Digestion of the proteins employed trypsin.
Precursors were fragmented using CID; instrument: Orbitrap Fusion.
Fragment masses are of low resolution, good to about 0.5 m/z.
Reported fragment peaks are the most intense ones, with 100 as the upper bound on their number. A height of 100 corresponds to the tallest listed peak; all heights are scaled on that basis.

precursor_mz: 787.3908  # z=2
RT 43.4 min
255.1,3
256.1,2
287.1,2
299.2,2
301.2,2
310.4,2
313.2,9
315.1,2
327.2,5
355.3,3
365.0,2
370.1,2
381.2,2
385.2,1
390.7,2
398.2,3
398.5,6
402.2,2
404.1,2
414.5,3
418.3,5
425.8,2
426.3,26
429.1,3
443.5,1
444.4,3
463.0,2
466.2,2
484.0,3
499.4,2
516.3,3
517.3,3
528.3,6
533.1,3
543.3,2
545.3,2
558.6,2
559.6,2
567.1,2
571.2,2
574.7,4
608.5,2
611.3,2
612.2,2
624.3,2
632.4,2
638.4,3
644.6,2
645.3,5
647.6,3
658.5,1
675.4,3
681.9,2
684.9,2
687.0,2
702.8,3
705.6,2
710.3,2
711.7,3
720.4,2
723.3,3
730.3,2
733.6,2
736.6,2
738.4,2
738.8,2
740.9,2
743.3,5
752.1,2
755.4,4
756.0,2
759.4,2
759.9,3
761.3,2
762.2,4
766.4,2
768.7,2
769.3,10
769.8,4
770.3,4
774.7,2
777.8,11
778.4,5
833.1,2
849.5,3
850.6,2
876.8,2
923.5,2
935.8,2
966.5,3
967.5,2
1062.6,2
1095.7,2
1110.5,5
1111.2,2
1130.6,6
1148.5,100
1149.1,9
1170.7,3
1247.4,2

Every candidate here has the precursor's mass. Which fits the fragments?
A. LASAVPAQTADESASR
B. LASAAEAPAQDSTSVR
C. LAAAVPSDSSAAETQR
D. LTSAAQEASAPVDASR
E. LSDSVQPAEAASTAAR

LAAAVPSDSSAAETQR, listed as C.

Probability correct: 0.99
Peak identities: y11 (1148.5), b5 (426.3), y11-H2O (1130.6), b4 (327.2), y8 (849.5), y6 (675.4), b13 (1170.7), y4-NH3 (516.3), y12(2+) (624.3), y8 isotope (850.6)